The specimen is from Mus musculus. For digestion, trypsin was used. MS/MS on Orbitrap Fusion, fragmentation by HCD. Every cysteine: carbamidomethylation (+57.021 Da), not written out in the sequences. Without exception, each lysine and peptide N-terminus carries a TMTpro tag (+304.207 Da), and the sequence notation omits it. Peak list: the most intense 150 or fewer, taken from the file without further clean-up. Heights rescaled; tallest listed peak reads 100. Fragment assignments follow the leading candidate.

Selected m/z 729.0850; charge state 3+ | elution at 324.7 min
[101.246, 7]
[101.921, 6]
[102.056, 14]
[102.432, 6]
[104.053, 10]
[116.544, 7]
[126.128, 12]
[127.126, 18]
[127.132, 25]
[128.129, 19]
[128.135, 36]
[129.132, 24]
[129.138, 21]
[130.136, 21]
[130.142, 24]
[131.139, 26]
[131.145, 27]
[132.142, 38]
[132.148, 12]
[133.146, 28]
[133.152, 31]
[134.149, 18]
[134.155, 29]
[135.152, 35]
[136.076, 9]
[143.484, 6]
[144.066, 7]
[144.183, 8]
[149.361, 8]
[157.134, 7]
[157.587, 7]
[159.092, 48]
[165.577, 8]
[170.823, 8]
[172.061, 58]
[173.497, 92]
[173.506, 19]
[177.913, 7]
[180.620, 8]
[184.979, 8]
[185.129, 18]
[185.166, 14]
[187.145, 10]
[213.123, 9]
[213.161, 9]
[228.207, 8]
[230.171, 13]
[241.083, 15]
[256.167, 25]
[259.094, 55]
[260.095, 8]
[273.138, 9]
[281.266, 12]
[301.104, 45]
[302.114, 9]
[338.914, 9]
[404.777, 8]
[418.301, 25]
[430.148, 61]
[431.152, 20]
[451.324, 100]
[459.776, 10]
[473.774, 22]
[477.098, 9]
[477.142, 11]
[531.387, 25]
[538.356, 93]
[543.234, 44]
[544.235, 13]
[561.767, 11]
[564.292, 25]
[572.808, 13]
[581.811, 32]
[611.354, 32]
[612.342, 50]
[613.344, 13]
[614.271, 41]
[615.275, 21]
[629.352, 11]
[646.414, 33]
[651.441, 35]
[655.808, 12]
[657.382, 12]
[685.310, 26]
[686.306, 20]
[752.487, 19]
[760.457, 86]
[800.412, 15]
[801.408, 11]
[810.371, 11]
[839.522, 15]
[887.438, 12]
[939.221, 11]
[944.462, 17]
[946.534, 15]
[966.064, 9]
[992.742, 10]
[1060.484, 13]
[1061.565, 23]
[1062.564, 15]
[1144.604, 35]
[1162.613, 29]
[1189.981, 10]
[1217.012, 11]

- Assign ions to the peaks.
  126.128: tag reporter | 127.126: tag reporter | 127.132: tag reporter | 128.129: tag reporter | 128.135: tag reporter | 129.132: tag reporter | 129.138: tag reporter | 130.136: tag reporter | 130.142: tag reporter | 131.139: tag reporter | 131.145: tag reporter | 132.142: tag reporter | 132.148: tag reporter | 133.146: tag reporter | 133.152: tag reporter | 134.149: tag reporter | 134.155: tag reporter | 135.152: tag reporter | 159.092: immonium W | 418.301: b1 | 451.324: y1 | 531.387: b2 | 538.356: y2 | 611.354: y9-18^2+ | 646.414: b3 | 651.441: y3 | 752.487: y4 | 760.457: b4 | 839.522: y5 | 946.534: b5 | 1061.565: b6 | 1062.564: b6 isotope | 1144.604: b7-18 | 1162.613: b7

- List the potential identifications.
  LLDNWDTLASTLSK (99%)

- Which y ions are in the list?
  y1, y2, y3, y4 and y5.

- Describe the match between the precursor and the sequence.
  Taking 729.0835 as the calculated m/z, the error equals +2.0 ppm.

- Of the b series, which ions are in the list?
  b1, b2, b3, b4, b5, b6 and b7.